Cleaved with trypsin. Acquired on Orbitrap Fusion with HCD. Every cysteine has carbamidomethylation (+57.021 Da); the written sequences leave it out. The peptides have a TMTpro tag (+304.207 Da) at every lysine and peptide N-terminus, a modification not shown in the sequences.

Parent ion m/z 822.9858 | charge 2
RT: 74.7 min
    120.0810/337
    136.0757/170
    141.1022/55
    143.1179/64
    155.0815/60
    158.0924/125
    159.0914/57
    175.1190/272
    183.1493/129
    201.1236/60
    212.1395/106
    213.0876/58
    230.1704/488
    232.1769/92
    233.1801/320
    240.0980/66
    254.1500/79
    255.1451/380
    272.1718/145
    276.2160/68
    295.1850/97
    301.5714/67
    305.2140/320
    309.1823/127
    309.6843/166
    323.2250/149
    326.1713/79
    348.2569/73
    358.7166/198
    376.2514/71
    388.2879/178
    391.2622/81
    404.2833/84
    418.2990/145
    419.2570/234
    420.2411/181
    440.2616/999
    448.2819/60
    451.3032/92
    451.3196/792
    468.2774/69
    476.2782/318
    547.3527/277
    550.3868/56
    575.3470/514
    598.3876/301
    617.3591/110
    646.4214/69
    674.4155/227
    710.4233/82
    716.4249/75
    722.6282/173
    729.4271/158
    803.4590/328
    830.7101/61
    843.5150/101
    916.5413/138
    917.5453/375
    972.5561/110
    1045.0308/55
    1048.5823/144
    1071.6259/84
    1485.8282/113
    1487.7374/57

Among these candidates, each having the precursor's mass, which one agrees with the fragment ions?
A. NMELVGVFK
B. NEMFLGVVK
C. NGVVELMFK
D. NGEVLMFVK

C = NGVVELMFK. Series b and y, matched ions: 3 for A, 3 for B, 9 for C and 4 for D.

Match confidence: 99%
Annotation:
immonium F	120.0810
tag ion	305.2140
a1	391.2622
b1	419.2570
a2	448.2819
y1	451.3196
b2	476.2782
a3	547.3527
b3	575.3470
y2	598.3876
a4	646.4214
b4	674.4155
y3	729.4271
b5	803.4590
b6	916.5413